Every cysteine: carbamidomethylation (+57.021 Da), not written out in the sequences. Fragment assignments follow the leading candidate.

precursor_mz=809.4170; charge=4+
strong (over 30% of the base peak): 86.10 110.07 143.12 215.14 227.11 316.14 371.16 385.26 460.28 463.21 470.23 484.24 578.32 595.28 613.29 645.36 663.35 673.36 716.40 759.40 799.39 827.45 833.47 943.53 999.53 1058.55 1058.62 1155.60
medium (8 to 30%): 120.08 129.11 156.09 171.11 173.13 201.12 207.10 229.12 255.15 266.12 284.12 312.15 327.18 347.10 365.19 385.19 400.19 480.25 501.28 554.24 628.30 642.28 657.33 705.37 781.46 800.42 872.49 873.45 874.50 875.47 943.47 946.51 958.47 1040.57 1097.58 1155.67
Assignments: {"86.10": "immonium L/I", "215.14": "b(2)", "255.15": "y(2)-NH3", "312.15": "b(3)-H2O", "385.26": "y(3)", "578.32": "y(10)++", "663.35": "y(5)", "759.40": "y(6)-NH3", "799.39": "b(7)", "833.47": "y(7)", "1040.57": "y(9)-H2O", "1058.55": "y(9)", "1155.60": "y(10)"}
Suggested sequence: LTDPKEDPIYDEPEGLAPVPPQGLYDLPR
Reliability: 90%
Modified residues: none | Chemical formula: C147H224N34O48 | Calculated mass: 3233.6132 Da | Backbone bonds with an ion: 7 of 28 | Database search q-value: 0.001 | Species: Homo sapiens

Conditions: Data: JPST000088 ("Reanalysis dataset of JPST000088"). Sample from Homo sapiens. The digesting enzyme was trypsin. The peptides were measured on TripleTOF 5600.